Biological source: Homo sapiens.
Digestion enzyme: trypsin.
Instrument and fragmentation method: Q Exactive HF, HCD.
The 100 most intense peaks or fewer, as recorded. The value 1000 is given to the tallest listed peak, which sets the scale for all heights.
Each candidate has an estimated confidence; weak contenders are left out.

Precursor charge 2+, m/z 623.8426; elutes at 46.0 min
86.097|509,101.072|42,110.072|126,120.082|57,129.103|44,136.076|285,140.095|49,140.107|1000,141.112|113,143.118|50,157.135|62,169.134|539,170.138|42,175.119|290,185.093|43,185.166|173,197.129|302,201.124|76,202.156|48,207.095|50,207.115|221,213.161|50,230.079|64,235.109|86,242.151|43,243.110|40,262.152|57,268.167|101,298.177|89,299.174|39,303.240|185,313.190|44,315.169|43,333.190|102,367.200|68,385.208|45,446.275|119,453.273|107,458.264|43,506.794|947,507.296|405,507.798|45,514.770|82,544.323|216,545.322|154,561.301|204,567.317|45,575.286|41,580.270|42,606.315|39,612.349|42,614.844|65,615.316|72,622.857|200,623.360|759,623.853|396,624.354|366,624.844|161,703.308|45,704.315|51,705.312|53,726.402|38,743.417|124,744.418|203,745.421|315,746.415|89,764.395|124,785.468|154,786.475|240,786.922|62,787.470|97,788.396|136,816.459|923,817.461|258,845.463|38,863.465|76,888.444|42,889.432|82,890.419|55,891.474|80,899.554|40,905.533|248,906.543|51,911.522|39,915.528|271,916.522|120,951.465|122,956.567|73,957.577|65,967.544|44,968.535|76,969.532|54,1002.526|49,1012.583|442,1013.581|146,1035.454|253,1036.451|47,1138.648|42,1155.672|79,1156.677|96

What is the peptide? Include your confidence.
YAPVAK(+56.03)DLASR
Chance of being right: 90%
Also possible: none close

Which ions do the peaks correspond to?
y1 (175.12) | y2 (262.15) | y3 (333.19) | y4 (446.28) | y5 (561.30) | y6 (745.42) | y7 (816.46) | y8 (915.53) | y8^2 (458.26) | y9 (1012.58) | y9^2 (506.79) | b2 (235.11) | a2 (207.12) | parent-18^2 (614.84) | int. APV (268.17) | int. PVAK(+56.03)D (567.32) | imm. L/I (86.10) | imm. Y (136.08) | y9^2+i (507.30) | y9^2+2i (507.80) | y7+i (817.46) | y9+i (1013.58)

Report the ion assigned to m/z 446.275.
m/z 446.275 corresponds to y4, i.e. the last 4 residues (LASR), charge 1+.